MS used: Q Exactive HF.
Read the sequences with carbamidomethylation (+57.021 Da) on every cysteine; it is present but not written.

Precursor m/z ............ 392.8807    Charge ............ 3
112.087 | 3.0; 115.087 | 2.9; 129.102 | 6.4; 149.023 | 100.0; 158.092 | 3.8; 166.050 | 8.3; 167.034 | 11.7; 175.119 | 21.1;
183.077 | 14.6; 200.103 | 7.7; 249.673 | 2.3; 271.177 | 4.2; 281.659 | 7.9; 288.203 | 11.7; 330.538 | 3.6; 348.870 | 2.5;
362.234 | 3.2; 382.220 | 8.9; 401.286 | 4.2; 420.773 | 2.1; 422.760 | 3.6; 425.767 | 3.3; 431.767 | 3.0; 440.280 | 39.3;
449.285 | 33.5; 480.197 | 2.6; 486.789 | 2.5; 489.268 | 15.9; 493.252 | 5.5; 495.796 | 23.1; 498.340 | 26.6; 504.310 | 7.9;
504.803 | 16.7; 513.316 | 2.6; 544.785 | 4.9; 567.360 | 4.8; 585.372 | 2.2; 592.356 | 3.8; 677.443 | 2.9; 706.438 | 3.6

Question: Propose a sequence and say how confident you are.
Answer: AQGVRS[Phospho]PLLR
Assignment confidence: secure

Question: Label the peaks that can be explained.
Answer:
112.087 → immonium R-NH3
158.092 → y1-NH3
175.119 → y1
183.077 → b2-NH3
200.103 → b2
249.673 → y4(2+)
271.177 → y2-NH3
288.203 → y2
362.234 → y6-H3PO4(2+)
401.286 → y3
440.280 → y8-H3PO4(2+)
480.197 → GVRS[Phospho] internal
489.268 → y8(2+)
493.252 → b9-NH3(2+)
498.340 → y4
504.310 → y9-H3PO4(2+)
544.785 → y9-NH3(2+)
567.360 → y5-H3PO4